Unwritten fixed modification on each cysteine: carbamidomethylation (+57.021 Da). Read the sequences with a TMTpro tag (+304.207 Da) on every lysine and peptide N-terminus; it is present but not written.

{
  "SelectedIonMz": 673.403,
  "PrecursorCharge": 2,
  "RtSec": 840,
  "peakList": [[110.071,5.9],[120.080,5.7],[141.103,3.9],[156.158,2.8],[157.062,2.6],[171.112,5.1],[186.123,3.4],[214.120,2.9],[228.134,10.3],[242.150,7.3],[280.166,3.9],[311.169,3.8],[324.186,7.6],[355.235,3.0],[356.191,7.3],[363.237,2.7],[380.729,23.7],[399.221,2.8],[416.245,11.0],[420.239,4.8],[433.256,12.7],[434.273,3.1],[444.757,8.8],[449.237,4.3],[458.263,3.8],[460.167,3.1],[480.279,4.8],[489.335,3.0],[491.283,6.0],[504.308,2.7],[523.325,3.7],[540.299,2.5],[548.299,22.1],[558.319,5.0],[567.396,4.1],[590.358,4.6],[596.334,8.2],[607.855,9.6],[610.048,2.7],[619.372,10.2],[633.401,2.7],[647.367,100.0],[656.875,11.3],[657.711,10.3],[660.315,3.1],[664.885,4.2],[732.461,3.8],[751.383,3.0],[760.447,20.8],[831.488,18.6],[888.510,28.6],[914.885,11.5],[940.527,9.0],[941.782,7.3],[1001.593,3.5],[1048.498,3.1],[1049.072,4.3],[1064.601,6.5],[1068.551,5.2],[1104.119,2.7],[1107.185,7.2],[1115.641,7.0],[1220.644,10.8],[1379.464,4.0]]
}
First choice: DAGVIAGLNVL
Estimated probability: 0.99
Alternative assignments: -
Mods: only the fixed ones
Calculated monoisotopic mass: 1344.7938 Da
Intensity explained: 50%
Cleavages seen: 9 of 10
Measured neutral mass: 1344.791 Da
Cleavage: one end was not made by the enzyme
Order not shown by the fragments: V10-L11
Ions assigned: 171.112: internal GL, 186.123: internal NV-CO, 214.120: internal NV, 228.134: internal LN, 242.150: internal IAG, 355.235: internal IAGL, 356.191: internal AGLN, 420.239: b1, 491.283: b2, 548.299: b3, 619.372: a4, 647.367: b4, 664.885: prec-NH3^2+, 732.461: a5, 760.447: b5, 831.488: b6, 888.510: b7, 1001.593: b8, 1115.641: b9

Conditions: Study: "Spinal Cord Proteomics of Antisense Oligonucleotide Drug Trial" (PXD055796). The origin of the sample is Homo sapiens. enzyme=trypsin. Acquisition: HCD on Orbitrap Astral.